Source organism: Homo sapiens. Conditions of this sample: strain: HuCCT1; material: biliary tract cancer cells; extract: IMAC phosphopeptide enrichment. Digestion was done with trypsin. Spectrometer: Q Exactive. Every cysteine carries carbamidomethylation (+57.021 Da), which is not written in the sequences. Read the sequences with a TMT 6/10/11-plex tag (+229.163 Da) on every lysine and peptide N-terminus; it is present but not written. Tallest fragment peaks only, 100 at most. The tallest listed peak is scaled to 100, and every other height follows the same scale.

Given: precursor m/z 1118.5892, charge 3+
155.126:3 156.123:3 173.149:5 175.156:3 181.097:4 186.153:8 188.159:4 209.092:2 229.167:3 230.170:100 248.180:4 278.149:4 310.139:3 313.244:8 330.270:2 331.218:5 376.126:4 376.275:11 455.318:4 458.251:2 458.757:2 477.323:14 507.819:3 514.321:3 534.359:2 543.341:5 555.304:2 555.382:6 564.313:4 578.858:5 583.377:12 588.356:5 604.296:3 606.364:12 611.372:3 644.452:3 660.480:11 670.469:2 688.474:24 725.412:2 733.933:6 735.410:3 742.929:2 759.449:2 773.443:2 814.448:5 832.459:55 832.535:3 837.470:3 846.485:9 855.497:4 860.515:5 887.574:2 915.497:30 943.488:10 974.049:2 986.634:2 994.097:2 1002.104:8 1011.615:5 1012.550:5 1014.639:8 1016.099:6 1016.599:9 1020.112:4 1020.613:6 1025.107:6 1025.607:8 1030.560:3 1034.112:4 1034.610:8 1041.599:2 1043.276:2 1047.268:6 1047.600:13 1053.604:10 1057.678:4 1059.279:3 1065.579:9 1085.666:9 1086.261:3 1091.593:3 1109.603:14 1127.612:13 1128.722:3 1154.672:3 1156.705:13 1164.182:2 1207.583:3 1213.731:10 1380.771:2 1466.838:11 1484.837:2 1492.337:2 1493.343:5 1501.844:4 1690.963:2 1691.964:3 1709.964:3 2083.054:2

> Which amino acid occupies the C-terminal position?
That is lysine (K).

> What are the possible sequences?
- TKPTQAAGPSS(+79.97)PQKPPT(+79.97)PEETK - probable, 85%
- TKPTQAAGPS(+79.97)SPQKPPT(+79.97)PEETK - unlikely, 15%

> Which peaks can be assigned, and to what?
376.275 (y1); 477.323 (y2); 606.364 (y3); 735.410 (y4); 832.459 (y5); 1207.583 (y8); 604.296 (y8++); 331.218 (b1); 688.474 (b2); 1014.639 (b5); 507.819 (b5++); 1085.666 (b6); 543.341 (b6++); 1156.705 (b7); 578.858 (b7++); 1213.731 (b8); 588.356 (y3-H2O); 814.448 (y5-H2O); 915.497 (y6-H3PO4); 458.251 (y6-H3PO4++); 1012.550 (y7-H3PO4); 1109.603 (y8-H3PO4); 555.304 (y8-H3PO4++); 670.469 (b2-H2O); 1380.771 (b10-NH3); 1466.838 (b11-H3PO4); 1691.964 (b13-H3PO4); 846.485 (b13-H3PO4++); 1025.107 (b14-H3PO4++); 1065.579 (b14-NH3++); 660.480 (a2); 986.634 (a5); 1057.678 (a6); 376.126 (internal PPT(+79.97)); 455.318 (internal KP); 583.377 (internal PQK); 230.170 (tag ion); 458.757 (y6-H3PO4++ M+1); 1025.607 (b14-H3PO4++ M+1)